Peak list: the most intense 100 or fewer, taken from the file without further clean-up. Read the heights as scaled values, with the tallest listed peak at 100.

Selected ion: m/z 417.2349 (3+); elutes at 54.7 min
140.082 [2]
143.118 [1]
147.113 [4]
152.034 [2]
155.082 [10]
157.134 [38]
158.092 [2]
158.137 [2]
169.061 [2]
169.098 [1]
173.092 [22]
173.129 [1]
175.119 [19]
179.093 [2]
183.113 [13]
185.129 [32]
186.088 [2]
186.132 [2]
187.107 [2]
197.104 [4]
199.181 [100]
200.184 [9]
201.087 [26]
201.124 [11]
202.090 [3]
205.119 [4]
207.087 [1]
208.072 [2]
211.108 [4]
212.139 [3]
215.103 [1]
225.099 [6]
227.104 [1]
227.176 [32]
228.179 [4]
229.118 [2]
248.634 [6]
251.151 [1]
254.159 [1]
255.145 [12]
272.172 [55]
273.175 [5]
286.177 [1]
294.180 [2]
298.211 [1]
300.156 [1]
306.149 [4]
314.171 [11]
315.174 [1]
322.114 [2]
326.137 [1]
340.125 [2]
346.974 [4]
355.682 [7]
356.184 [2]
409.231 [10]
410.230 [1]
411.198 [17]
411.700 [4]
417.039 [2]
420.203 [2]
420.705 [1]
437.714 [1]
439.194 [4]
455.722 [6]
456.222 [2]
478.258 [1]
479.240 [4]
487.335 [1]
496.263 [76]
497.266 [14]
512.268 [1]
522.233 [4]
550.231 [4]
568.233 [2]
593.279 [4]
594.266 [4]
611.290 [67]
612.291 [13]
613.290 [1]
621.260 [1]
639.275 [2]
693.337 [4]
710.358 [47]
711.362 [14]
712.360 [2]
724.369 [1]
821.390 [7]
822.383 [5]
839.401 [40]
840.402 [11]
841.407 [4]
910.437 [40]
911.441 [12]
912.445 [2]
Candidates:
* LLLAEVDSHPR (confident)
Molecular formula: C55H92N16O17 | Monoisotopic mass: 1248.6826 Da | Error: +0.2 ppm | Bonds covered: 9 of 10 | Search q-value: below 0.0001 | From protein: Vanin 2 (VNN1, A0A5F5Q314) | Location: 299-309 | Taxon: Equus caballus | Order not shown by the fragments: none
Peak labels:
int. LA-CO 157.134
y1-NH3 158.092
int. LA-CO 13C 158.137
int. AE-CO 173.092
y1 175.119
int. LA 185.129
int. LA 13C 186.132
int. VD-CO 187.107
int. SH-CO 197.104
a2 199.181
a2 13C 200.184
int. AE 201.087
int. EV-CO 201.124
int. AE 13C 202.090
y3 2+ 205.119
int. SH-H2O 207.087
int. EV-H2O 211.108
int. VD 215.103
int. SH 225.099
b2 227.176
b2 13C 228.179
int. EV 229.118
y4 2+ 248.634
y2-H2O 254.159
y2-NH3 255.145
y2 272.172
y2 13C 273.175
int. LLA 298.211
int. AEV 300.156
y5 2+ 306.149
int. LAE 314.171
int. LAE 13C 315.174
int. DSH-H2O 322.114
int. DSH 340.125
y6 2+ 355.682
y6 2+ 13C 356.184
y3 409.231
y3 13C 410.230
y7-H2O 2+ 411.198
y7-H2O 2+ 13C 411.700
y7 2+ 420.203
y7 2+ 13C 420.705
int. VDSH 439.194
y8 2+ 455.722
y8 2+ 13C 456.222
y4-NH3 479.240
y4 496.263
y4 13C 497.266
y9 2+ 512.268
y5-H2O 593.279
y5-NH3 594.266
y5 611.290
y5 13C 612.291
y5 13C2 613.290
y6-NH3 693.337
y6 710.358
y6 13C 711.362
y6 13C2 712.360
y7-H2O 821.390
y7 839.401
y7 13C 840.402
y7 13C2 841.407
y8 910.437
y8 13C 911.441
y8 13C2 912.445

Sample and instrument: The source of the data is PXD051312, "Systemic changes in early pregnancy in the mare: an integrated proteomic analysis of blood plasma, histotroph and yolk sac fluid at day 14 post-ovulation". The sample was sourced from Equus caballus. Digestion of the proteins employed trypsin. Dissociation method: HCD.